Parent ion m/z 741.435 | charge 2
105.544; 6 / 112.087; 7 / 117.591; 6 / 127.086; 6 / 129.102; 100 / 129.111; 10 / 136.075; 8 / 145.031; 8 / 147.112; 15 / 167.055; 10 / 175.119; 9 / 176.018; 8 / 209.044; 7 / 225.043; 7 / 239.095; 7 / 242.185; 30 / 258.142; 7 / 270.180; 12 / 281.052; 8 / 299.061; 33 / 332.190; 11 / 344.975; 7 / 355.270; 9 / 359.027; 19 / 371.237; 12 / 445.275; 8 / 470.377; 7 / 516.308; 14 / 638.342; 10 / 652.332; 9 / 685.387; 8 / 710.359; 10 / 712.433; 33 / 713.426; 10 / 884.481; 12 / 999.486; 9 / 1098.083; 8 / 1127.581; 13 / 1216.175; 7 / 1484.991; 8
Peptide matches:
1. IKIKDGDPVALGQK (prob. 99%)
Formula: C66H116N18O20 | Calculated monoisotopic mass: 1480.8613 Da | Share of listed intensity explained: 45% | Cleavages seen: 8 of 13 | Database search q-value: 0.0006 | Protein: DNA-directed RNA polymerase subunit beta' (rpoC, A0A0K2G9J9) | Residues: 997-1010 | Measured neutral mass: 1480.855 Da
Peaks accounted for: {"y1-H2O": 129.10, "y1": 147.11, "b2": 242.19, "y2-NH3": 258.14, "y3": 332.19, "b3": 355.27, "y4": 445.28, "y5": 516.31, "y7": 712.43, "y9": 884.48}

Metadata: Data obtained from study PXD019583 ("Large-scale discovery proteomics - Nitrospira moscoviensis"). Material from Nitrospira moscoviensis was analysed. Digestion was done with trypsin. Instrument of acquisition: Q Exactive.